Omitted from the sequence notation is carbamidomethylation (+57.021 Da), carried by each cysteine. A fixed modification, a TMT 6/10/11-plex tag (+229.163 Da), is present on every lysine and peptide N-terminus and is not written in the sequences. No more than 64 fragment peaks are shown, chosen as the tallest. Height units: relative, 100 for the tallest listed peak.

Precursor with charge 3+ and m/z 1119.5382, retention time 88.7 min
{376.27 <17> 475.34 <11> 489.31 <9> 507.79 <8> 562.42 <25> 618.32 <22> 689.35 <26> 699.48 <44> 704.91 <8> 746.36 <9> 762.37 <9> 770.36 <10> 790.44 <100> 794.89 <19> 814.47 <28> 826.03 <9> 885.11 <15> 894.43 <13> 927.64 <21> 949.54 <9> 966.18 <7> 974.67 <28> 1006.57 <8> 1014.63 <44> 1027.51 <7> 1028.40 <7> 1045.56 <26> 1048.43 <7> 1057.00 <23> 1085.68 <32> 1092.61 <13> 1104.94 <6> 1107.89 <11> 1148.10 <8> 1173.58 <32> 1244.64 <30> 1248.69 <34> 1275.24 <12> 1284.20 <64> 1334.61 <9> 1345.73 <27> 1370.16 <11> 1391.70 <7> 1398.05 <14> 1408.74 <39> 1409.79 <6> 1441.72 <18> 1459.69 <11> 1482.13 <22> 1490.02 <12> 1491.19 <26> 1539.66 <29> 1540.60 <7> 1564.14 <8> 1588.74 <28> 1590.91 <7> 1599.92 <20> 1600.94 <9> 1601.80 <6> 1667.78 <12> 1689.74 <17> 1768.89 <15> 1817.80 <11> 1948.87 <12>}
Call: MQEATPSAQATNETQMCYASLDHSVK (99%)
Matched intensity: 87%
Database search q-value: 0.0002
Species: Homo sapiens
Measured neutral mass: 3355.593 Da
Ion assignments:
376.27: y_1
475.34: y_2
562.42: y_3
699.48: y_4
814.47: y_5
927.64: y_6
1014.63: y_7
507.79: y_7(2+)
1085.68: y_8
1248.69: y_9
1408.74: y_10
704.91: y_10(2+)
1539.66: y_11
770.36: y_11(2+)
1667.78: y_12
1768.89: y_13
885.11: y_13(2+)
949.54: y_14(2+)
1006.57: y_15(2+)
1057.00: y_16(2+)
1092.61: y_17(2+)
1284.20: y_21(2+)
1334.61: y_22(2+)
1370.16: y_23(2+)
489.31: b_2
618.32: b_3
689.35: b_4
790.44: b_5
1045.56: b_8
1173.58: b_9
1244.64: b_10
1345.73: b_11
1459.69: b_12
1588.74: b_13
794.89: b_13(2+)
1689.74: b_14
1817.80: b_15
1948.87: b_16
1398.05: b_23(2+)
1491.19: b_25(2+)
1391.70: y_10-NH3
1275.24: y_21-H2O(2+)
1027.51: b_8-H2O
1028.40: b_8-NH3
966.18: b_16-H2O(2+)
1482.13: b_25-H2O(2+)
1441.72: b_24(2+) or b_12-H2O
1409.79: y_10 iso1
1540.60: y_11 iso1

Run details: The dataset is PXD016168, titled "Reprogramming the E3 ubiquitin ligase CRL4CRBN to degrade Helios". Sample from Homo sapiens. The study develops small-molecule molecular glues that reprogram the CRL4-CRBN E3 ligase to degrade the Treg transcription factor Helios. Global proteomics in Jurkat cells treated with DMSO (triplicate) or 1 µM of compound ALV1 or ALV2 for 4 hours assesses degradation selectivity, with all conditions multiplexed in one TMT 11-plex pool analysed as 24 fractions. Recorded for this sample: run type: fraction series; strain: Jurkat; material: cells; health: T-cell acute lymphoblastic leukemia cell line; time: 4 hours; tmt channels: vehicle (DMSO) x3, ALV1 1 µM, ALV2 1 µM; fraction: 9. Protease for the digest: trypsin. These are CID spectra acquired on Orbitrap Fusion Lumos. Expect fragment mass errors of up to 0.5 m/z.